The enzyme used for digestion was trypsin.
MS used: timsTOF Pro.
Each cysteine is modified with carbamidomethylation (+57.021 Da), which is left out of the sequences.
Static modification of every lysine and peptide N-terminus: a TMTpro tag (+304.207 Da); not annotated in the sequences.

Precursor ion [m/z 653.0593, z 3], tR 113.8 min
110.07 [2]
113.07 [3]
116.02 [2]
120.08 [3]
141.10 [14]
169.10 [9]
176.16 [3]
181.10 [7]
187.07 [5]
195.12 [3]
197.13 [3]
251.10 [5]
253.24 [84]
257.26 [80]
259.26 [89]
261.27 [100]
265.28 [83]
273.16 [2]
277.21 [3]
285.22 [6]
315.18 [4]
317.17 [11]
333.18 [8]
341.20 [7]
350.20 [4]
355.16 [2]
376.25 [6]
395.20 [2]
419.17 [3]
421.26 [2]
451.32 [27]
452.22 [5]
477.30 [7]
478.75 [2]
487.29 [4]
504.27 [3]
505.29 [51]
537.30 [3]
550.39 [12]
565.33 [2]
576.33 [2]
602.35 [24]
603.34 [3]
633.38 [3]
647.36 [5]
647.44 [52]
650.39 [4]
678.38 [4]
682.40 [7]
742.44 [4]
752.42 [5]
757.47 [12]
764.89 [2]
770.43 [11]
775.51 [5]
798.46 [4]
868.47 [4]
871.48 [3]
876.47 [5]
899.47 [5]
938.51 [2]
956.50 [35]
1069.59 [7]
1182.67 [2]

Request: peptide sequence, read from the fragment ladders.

Precursor m/z = 653.0593, charge = 3+, neutral mass = 1956.156 Da.

y ions, from the C-terminus, starting at water plus a proton (19.018):
y1 451.32: +432.30 = K(+304.21)
y2 550.39: +99.07 = V
y3 647.44: +97.05 = P
y4 775.51: +128.07 = Q
MH+ - last y ion: 1181.65 = a gap (residues unknown)

b series | from N-terminus | start H+ (1.007):
b1 376.25: +375.24 = A with the terminal +304.21
b2 505.29: +129.04 = E
b3 602.35: +97.06 = P
b5 770.43: +168.08 = a gap that could be A + P
b6 899.47: +129.04 = E
b7 956.50: +57.03 = G
b8 1069.59: +113.09 = L/I
b9 1182.67: +113.08 = L/I

Putting the steps together: AEP<gap 168.08>EGLLQPVK. This is not a full sequence. Any L could be I.

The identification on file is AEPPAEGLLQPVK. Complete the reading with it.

Gap 168.08 -> PA (168.090)
Its calculated mass is 1956.154 Da, and the precursor gives 1956.156.

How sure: confident, 99%
Labelled peaks: 376.25 b1 | 451.32 y1 | 452.22 internal-PPAEG | 477.30 a2 | 487.29 b2-H2O | 505.29 b2 | 550.39 y2 | 602.35 b3 | 647.44 y3 | 742.44 a5 | 752.42 b5-H2O | 770.43 b5 | 775.51 y4 | 871.48 a6 | 899.47 b6 | 956.50 b7 | 1069.59 b8 | 1182.67 b9